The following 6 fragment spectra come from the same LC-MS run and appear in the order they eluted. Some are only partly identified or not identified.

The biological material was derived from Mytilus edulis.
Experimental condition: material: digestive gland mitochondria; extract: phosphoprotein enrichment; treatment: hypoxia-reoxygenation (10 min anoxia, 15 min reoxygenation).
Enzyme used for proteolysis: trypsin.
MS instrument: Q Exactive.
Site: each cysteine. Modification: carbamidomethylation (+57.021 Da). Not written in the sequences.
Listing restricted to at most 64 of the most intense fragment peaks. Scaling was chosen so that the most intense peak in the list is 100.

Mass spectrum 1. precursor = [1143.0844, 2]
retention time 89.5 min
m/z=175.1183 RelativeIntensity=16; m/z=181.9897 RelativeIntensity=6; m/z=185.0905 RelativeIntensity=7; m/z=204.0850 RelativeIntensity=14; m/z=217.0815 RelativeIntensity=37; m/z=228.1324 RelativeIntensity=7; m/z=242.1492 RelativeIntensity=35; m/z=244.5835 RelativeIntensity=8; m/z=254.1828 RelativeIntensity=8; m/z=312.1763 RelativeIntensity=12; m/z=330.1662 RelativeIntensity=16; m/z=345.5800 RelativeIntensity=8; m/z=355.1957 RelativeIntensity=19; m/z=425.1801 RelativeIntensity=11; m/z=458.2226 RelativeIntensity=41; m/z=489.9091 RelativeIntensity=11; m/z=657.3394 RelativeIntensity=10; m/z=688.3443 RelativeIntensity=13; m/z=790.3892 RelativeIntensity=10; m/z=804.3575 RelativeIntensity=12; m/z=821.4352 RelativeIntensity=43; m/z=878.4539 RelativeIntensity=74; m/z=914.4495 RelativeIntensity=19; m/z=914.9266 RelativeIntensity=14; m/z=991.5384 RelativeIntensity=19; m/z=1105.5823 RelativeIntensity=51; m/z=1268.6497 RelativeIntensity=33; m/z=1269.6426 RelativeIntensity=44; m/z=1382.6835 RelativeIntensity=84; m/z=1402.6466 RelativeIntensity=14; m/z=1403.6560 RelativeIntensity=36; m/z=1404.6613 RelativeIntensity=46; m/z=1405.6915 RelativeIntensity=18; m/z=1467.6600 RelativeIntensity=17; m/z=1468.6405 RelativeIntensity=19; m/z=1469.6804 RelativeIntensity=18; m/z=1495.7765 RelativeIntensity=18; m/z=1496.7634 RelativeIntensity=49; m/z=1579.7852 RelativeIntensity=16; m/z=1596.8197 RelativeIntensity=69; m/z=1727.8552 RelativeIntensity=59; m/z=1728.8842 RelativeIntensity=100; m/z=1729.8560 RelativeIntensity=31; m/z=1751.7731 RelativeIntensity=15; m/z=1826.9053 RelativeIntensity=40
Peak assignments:
y1 175.1183
y2 312.1763
y7 821.4352
y8 878.4539
y9 991.5384
y10 1105.5823
y11 1268.6497
y12 1382.6835
y13 1495.7765
y14 1596.8197
y15 1727.8552
b2 217.0815
b3 330.1662
b4 458.2226
y14-NH3 1579.7852
internal-QV 228.1324
internal-IQ 242.1492
y11 13C 1269.6426
Top candidate: SEIQVMTLNYNIGPGQQVHR selected as M+1 (secure, 99%)

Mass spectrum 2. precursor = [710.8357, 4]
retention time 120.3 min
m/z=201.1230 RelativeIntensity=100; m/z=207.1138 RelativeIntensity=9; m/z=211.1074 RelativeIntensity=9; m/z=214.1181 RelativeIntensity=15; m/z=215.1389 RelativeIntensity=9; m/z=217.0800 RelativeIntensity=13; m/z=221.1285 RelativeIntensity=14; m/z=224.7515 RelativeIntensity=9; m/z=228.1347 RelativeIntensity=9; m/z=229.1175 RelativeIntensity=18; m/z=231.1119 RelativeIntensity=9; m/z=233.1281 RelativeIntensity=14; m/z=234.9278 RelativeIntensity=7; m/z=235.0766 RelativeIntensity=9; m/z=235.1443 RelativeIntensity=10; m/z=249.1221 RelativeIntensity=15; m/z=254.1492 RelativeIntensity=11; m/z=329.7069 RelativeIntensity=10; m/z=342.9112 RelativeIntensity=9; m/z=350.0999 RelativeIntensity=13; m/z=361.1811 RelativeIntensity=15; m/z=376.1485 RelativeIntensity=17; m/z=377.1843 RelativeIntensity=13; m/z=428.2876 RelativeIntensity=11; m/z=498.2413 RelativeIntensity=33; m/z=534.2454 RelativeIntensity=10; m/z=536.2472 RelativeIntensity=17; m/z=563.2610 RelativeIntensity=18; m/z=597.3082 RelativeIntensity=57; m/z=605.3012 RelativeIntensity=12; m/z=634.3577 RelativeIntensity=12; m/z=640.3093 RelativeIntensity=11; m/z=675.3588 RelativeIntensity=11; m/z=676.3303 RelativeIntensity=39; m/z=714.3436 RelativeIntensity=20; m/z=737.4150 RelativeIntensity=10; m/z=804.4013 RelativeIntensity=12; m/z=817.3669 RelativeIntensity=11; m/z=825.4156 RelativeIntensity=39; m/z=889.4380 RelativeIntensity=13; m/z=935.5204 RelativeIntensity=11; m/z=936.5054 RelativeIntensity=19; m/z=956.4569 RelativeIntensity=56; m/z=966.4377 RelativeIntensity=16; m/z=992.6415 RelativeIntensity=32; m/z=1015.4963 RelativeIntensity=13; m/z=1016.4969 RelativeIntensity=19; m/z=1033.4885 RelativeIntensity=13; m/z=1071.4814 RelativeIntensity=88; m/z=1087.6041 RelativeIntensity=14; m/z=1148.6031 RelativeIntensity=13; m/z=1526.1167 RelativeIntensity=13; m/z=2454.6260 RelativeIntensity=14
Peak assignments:
y3 361.1811
y4 498.2413
y5 597.3082
y7 825.4156
y8 956.4569
y9 1071.4814
y9^2 536.2472
b2 229.1175
b2-H2O 211.1074
a2 201.1230
internal-NV 214.1181
internal-FT-CO 221.1285
internal-LN 228.1347
internal-FT-H2O 231.1119
internal-FT 249.1221
internal-SM(ox)D 350.0999
internal-PYD 376.1485
Top candidate: EVFTSM(ox)DLKPYDLNVDMLDVHADR selected as M+1 (favoured, 65%); EVFTSM(ox)DLKPYDLN(deam)VDMLDVHADR (outside chance, 20%)

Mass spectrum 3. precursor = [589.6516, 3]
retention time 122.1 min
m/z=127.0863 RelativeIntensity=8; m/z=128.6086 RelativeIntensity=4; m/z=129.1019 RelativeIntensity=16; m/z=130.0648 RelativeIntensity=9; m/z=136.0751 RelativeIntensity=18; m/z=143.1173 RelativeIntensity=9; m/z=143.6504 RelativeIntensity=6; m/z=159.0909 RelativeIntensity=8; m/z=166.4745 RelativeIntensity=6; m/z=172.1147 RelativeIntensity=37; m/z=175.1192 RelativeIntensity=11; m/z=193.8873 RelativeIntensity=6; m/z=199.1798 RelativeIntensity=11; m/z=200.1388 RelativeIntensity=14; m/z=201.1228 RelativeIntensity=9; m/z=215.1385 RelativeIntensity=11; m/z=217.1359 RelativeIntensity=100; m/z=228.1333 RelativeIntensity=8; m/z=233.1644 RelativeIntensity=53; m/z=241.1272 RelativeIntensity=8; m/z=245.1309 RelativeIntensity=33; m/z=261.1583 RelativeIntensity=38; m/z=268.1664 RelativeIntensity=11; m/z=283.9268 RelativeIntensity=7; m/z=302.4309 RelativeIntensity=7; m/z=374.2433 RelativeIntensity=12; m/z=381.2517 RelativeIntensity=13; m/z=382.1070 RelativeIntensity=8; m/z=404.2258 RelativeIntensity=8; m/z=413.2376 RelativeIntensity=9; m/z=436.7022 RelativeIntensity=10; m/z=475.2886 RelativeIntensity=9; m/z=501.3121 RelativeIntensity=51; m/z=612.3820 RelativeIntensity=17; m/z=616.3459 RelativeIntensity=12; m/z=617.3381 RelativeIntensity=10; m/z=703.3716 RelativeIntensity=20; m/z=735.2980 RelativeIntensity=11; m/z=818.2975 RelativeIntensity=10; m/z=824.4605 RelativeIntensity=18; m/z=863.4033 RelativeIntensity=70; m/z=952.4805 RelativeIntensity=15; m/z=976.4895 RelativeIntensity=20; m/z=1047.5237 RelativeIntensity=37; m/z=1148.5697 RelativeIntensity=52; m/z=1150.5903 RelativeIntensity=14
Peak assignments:
y4 501.3121
y5 616.3459
y6 703.3716
y7 863.4033
y8 976.4895
y9 1047.5237
y10 1148.5697
b2 245.1309
b10 1150.5903
y1-H2O 129.1019
a2 217.1359
internal-LT 215.1385
internal-LF-CO 233.1644
internal-LF 261.1583
internal-LFL 374.2433
internal-FLLT 475.2886
Top candidate: MLFLLTALCSDTRPK selected as M+1 (secure, 99%)

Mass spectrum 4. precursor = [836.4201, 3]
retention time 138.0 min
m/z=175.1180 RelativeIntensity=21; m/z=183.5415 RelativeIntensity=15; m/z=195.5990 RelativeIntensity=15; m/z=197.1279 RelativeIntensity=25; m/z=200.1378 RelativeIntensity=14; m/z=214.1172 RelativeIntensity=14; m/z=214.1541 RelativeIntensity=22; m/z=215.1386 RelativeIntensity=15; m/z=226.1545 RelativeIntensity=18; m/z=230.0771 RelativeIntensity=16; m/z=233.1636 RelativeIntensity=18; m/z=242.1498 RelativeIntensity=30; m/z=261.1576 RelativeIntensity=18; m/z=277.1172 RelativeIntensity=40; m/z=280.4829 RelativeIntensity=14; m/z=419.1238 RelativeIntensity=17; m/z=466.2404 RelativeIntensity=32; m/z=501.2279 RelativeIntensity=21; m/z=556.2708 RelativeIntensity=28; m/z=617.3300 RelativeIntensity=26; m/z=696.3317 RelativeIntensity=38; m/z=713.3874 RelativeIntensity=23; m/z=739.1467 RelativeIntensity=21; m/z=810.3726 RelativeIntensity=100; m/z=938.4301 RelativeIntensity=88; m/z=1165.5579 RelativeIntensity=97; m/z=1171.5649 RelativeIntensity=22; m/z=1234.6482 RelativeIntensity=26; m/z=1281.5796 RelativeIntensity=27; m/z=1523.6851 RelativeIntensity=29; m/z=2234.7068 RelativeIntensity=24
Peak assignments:
y1 175.1180
y3 466.2404
y5 696.3317
y6 810.3726
y7 938.4301
y9 1165.5579
y12 1523.6851
b2 242.1498
b5 617.3300
b6-NH3 713.3874
a2 214.1541
internal-GVG 214.1172
internal-DN 230.0771
internal-IF-CO 233.1636
internal-IF 261.1576
internal-FE 277.1172
Top candidate: QIFEVLPGVGWDNLQNTEQYR selected as M+1 (uncertain, 45%); QLFEVLPGVGWDNLQNTEQYR selected as M+1 (uncertain, 45%)

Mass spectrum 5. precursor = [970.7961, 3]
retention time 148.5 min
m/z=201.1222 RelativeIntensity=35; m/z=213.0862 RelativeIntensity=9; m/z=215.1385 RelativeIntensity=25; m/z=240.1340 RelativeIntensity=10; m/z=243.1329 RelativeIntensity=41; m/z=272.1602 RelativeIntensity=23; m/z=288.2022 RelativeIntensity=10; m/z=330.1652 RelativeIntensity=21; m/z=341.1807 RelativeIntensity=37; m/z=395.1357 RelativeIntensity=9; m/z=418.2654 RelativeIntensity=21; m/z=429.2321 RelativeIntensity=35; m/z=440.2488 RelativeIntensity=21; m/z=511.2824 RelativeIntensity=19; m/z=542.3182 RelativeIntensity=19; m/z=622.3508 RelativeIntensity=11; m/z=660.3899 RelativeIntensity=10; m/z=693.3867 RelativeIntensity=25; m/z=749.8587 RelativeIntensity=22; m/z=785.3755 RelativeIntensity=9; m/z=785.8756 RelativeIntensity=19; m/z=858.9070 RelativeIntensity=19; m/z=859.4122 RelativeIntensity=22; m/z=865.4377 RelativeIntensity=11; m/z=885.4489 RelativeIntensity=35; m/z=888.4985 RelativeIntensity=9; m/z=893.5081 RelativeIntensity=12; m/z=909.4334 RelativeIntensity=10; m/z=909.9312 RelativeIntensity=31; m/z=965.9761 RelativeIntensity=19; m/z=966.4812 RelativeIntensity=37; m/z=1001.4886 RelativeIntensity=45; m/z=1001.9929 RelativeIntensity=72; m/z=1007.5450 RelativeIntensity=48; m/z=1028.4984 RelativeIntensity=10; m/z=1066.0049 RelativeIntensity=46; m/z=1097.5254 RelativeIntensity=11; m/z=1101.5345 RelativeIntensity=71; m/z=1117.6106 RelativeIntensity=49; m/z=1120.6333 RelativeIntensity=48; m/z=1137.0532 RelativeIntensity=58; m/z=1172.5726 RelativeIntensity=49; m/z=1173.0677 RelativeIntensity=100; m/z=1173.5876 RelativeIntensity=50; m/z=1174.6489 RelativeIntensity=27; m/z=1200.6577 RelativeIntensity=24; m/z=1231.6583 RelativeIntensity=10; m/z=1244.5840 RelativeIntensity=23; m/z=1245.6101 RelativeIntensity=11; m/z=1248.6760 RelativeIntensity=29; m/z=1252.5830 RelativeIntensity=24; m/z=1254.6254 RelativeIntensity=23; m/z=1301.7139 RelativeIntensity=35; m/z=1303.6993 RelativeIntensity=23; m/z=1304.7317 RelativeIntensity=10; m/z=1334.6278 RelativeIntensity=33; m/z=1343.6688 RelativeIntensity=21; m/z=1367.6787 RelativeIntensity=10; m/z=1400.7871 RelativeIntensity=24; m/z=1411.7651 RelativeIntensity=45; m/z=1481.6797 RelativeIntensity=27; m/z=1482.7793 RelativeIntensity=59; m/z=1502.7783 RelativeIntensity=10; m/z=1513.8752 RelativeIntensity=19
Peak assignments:
y11^2 749.8587
y12^2 785.3755
y13^2 858.9070
y14^2 909.4334
y15^2 965.9761
y16^2 1001.4886
y17^2 1066.0049
y18^2 1101.5345
y19^2 1137.0532
y20^2 1172.5726
y21^2 1252.5830
b2 243.1329
y11-NH3 1481.6797
a2 215.1385
internal-YCA 395.1357
y12^2 13C 785.8756
y13^2 13C 859.4122
y14^2 13C 909.9312
y15^2 13C 966.4812
y16^2 13C 1001.9929
y20^2 13C 1173.0677
Top candidate: IEYCAAAEALTFAPEEFREFFNQR selected as M+1 (secure, 99%)

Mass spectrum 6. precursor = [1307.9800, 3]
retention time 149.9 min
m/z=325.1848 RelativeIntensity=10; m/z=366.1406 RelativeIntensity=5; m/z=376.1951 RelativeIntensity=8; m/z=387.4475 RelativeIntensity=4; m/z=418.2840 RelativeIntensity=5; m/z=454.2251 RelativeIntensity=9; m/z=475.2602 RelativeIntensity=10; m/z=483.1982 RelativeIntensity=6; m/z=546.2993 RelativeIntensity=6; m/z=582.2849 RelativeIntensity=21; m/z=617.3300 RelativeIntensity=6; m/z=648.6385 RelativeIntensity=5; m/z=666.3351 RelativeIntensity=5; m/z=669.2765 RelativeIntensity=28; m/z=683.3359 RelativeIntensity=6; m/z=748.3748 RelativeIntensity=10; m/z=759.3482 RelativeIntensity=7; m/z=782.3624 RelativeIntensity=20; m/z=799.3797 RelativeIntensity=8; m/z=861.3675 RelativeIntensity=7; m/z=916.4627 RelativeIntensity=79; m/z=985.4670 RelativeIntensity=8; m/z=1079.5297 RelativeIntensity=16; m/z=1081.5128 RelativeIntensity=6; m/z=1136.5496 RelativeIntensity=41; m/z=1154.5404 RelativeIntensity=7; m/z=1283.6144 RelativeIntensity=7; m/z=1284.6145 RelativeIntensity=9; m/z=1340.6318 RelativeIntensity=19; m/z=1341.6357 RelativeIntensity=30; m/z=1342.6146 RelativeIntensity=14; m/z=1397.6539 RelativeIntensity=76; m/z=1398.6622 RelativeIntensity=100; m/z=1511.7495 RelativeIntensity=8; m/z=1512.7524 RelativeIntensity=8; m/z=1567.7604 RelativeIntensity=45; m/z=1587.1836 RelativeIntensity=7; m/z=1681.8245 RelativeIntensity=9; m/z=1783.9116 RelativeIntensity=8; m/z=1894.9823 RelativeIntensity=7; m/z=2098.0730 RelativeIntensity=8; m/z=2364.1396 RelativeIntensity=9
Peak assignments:
y3 376.1951
y4 475.2602
y5 546.2993
y6 617.3300
y7 748.3748
y9 916.4627
y10 1079.5297
y11 1136.5496
y12 1283.6144
y13 1340.6318
y14 1397.6539
y16 1567.7604
b6 799.3797
b7 985.4670
b4-NH3 483.1982
b5-NH3 669.2765
b6-NH3 782.3624
internal-PNL 325.1848
internal-PNLE 454.2251
internal-PNLEQ 582.2849
internal-PNLEQT 683.3359
y12 13C 1284.6145
y13 13C 1341.6357
y14 13C 1398.6622
Top candidate: QQWGWLWTEAAAQPNLEQTLGIGGFGYPAMAAVNSR selected as M+3 (favoured, 80%); QQWGWLWTEAAAQPN(deam)LEQTLGIGGFGYPAMAAVNSR selected as M+2 (outside chance, 5%)